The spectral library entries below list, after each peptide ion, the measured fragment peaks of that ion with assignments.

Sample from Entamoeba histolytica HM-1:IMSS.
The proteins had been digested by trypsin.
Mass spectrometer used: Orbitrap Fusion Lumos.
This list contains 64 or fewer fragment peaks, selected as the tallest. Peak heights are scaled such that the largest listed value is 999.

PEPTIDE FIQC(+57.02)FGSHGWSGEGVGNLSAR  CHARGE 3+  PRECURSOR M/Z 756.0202
159.092=58 [immonium W]
175.119=130 [y1]
187.071=29 [internal GE]
233.165=999 [a2]
242.150=65 [internal IQ]
244.093=30 [internal GEG]
244.213=141
246.156=41 [y2]
249.124=29
261.160=203 [b2]
272.071=44
280.111=29
282.120=34 [internal GSH]
287.099=30
289.096=60 [internal QC(+57.02)]
300.203=47
324.155=42
333.188=108 [y3]
339.142=31 [internal GSHG]
389.146=69
389.218=83 [b3]
406.172=42
417.141=54
446.273=55 [y4]
500.177=42
518.188=36
560.315=83 [y5]
589.218=39
600.313=34 [y6-NH3]
617.336=537 [y6]
637.247=29
663.299=39
672.250=31
700.251=54
713.844=132 [y14 2+]
716.406=96 [y7]
717.278=38
757.865=34
773.426=352 [y8]
774.297=31
785.871=84 [y16 2+]
859.405=161 [y17 2+]
902.468=87 [y9]
915.355=40
930.418=50 [y18-H2O 2+]
930.912=91 [y18-NH3 2+]
939.420=217 [y18 2+]
943.351=45
959.490=274 [y10]
977.431=46 [b8]
985.934=54
994.444=208 [y19-H2O 2+]
994.939=475 [y19-NH3 2+]
1003.449=145 [y19 2+]
1030.375=30
1046.521=392 [y11]
1059.990=35 [y20 2+]
1087.399=31
1216.445=35
1232.601=150 [y12]
1273.459=43
1289.623=390 [y13]
1426.678=72 [y14]
1570.740=52 [y16]
Probability correct: 0.99

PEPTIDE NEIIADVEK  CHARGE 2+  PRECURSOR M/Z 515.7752
110.071=91
120.081=112
129.102=297 [y1-H2O]
130.086=128 [y1-NH3]
136.076=172
147.113=274 [y1]
157.061=60
171.076=100
171.149=93
173.128=49
175.119=51
181.061=92
185.056=118
185.129=37 [internal IA]
185.165=81
187.108=61 [internal DV-CO]
187.144=174
198.087=60
199.071=233
199.144=71
199.181=94 [internal II-CO]
201.123=62 [internal VE-CO]
215.103=36 [internal DV]
215.139=83 [internal EI-CO]
216.098=660 [a2]
226.082=270 [b2-H2O]
227.175=82 [internal II]
229.118=64 [internal VE]
233.128=48
240.134=59
243.134=36 [internal EI]
244.093=775 [b2]
244.213=177
258.145=141 [y2-H2O]
276.155=203 [y2]
286.140=84 [internal ADV]
288.202=38
294.146=44
295.129=97
298.139=83
300.155=182 [internal IAD]
300.203=92
312.155=46
323.124=92
340.150=57 [b3-NH3]
357.177=238 [b3]
366.203=50
371.229=94
375.224=208 [y3]
399.224=102 [internal IADV]
413.240=95 [internal IIAD]
415.182=70 [internal ADVE]
463.746=39
490.251=228 [y4]
528.265=80
561.287=675 [y5]
633.323=49
674.371=999 [y6]
732.382=37
787.455=558 [y7]
831.455=49
869.404=54
916.498=35 [y8]
926.481=107
Probability correct: 0.99

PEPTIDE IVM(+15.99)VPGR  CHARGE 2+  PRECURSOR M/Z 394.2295
84.044=58
84.081=186
86.096=999 [immonium L/I]
88.039=20
102.055=46
110.071=101
114.102=42
120.081=122
129.102=219
130.086=84
131.129=22
136.076=140
147.113=116
156.077=254
159.113=35
166.086=50
171.149=60
173.129=24
175.119=107 [y1]
183.113=22
185.165=391 [a2]
187.108=23
197.128=33 [internal VP]
213.160=123 [b2]
219.116=33 [internal VM(+15.99)-CO]
221.145=73
227.114=62
234.143=20
244.166=42
244.213=430
247.111=73 [internal VM(+15.99)]
252.634=19
256.154=30
270.193=21
294.150=20
300.203=150
302.084=73
305.687=53 [y6-CH4SO 2+]
312.167=75 [y3-NH3]
319.111=199
328.162=80
329.193=222 [y3]
337.687=49 [y6 2+]
345.219=31
360.195=65 [b3]
362.231=34 [prec-CH4SO 2+]
367.283=22
390.181=29
392.197=35
397.293=28
428.262=223 [y4]
432.196=115
441.246=46
484.275=40
498.244=20
511.298=362 [y5-CH4SO]
533.245=28
575.297=403 [y5]
587.358=34
588.366=40
610.367=84 [y6-CH4SO]
674.365=102 [y6]
687.426=27
822.270=20
Probability correct: 0.99

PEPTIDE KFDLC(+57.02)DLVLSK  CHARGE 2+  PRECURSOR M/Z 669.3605
147.113=502 [y1]
173.128=45 [internal LS-CO]
185.165=53 [internal LV-CO]
187.144=60
199.108=78
201.123=129 [internal LS]
213.160=67 [internal LV]
215.139=194
216.134=224 [y2-H2O]
229.119=98 [internal DL]
231.149=171
234.145=999 [y2]
243.134=87
244.213=189
248.175=46 [a2]
258.159=82 [b2-H2O]
259.144=49 [b2-NH3]
263.104=49 [internal FD]
276.065=82 [internal C(+57.02)D]
276.171=138 [b2]
300.205=83
328.187=74 [internal DLV]
347.229=532 [y3]
359.029=62
361.026=68
373.188=68 [b3-H2O]
374.168=46 [b3-NH3]
389.149=209 [internal DLC(+57.02)]
391.198=206 [b3]
446.298=178 [y4]
476.288=81 [a4]
478.233=96
488.217=115 [internal C(+57.02)DLV]
502.236=48 [internal LC(+57.02)DL]
504.176=118 [internal DLC(+57.02)D]
504.281=86 [b4]
559.381=198 [y5]
589.265=60
591.314=45
601.301=91
617.260=180
651.243=75
660.354=48 [prec-H2O 2+]
660.848=190 [prec-NH3 2+]
664.310=56 [b5]
674.410=75 [y6]
716.328=183
762.313=55 [b6-NH3]
764.328=98
779.338=348 [b6]
834.439=250 [y7]
863.399=92
864.424=118 [a7]
875.398=66 [b7-NH3]
892.422=463 [b7]
947.522=210 [y8]
963.495=107 [a8]
973.482=51 [b8-H2O]
974.469=59 [b8-NH3]
991.490=693 [b8]
1062.549=580 [y9]
1104.574=210 [b9]
1191.609=82 [b10]
1209.619=490 [y10]
Probability correct: 0.99

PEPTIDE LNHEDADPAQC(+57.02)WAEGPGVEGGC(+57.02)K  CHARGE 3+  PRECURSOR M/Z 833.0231
186.124=52
201.087=54 [internal AE]
230.129=37 [internal WA-CO]
244.213=115
258.124=43 [internal WA]
267.109=38 [internal HE]
283.176=49
289.097=79 [internal QC(+57.02)]
297.156=202 [internal PAQ]
300.203=67
307.143=64 [y2]
319.122=174 [internal C(+57.02)W-CO]
347.118=105 [internal C(+57.02)W]
364.166=70 [y3]
365.193=94 [b3]
383.191=42 [internal PGVE]
394.208=55
398.167=48 [b7 2+]
402.189=155 [y8 2+]
418.154=80 [internal C(+57.02)WA]
421.186=391 [y4]
446.694=112 [b8 2+]
457.190=50 [internal PAQC(+57.02)]
458.150=38
482.213=112 [b9 2+]
494.236=83 [b4]
532.216=69 [y5-H2O]
546.243=113 [b10 2+]
550.229=388 [y5]
568.199=164
580.752=72
609.264=92 [b5]
615.268=61 [y12-NH3 2+]
626.258=180 [b11 2+]
649.296=104 [y6]
673.790=56
680.299=139 [b6]
682.241=66
706.318=142 [y7]
709.314=46
760.294=45
777.314=178 [b7-H2O]
778.305=119 [b7-NH3]
785.357=38 [y8-H2O]
795.326=914 [b7]
800.911=40
803.371=635 [y8]
821.342=45
842.384=54 [y9-H2O]
860.392=999 [y9]
892.379=42 [b8]
963.417=329 [b9]
971.423=192 [y10-H2O]
980.445=53
989.435=519 [y10]
1060.472=562 [y11]
1091.473=275 [b10]
1160.496=117
1234.470=41 [b11-NH3]
1246.552=236 [y12]
1251.506=214 [b11]
1379.567=49
1406.583=151 [y13]
1508.618=39 [b13]
Probability correct: 0.99

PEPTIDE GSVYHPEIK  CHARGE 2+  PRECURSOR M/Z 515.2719
110.071=368 [immonium H]
117.066=102 [a2]
120.081=117
129.102=604 [y1-H2O]
130.086=311 [y1-NH3]
133.043=113
136.076=576 [immonium Y]
145.061=122 [b2]
147.113=623 [y1]
159.113=81
175.119=165
185.092=124
215.084=79
223.108=789
226.118=482 [b3-H2O]
227.103=213
232.111=963
235.120=77
238.119=287
242.186=77 [y2-H2O]
244.129=87 [b3]
244.213=139
246.156=128
256.129=953
260.106=229
260.197=713 [y2]
300.202=92
301.129=204
331.234=315
340.186=130 [internal PEI]
341.218=573
346.151=121
369.213=638
387.223=99
393.711=111 [y6 2+]
400.198=75 [internal VYH]
418.266=276
443.245=76 [y7 2+]
459.231=152
486.292=999 [y4]
489.287=116
497.308=275
523.230=85
527.224=73 [internal YHPE]
544.252=214 [b5]
560.279=211
605.342=218 [y5-H2O]
623.351=277 [y5]
624.276=145
661.333=77
662.335=162
663.339=180
707.346=652
759.352=85
760.353=123
761.356=151
770.346=176 [b7]
771.344=470
775.376=95
776.378=267
777.380=409
778.383=505
786.414=380 [y6]
885.483=124 [y7]
Probability correct: 0.99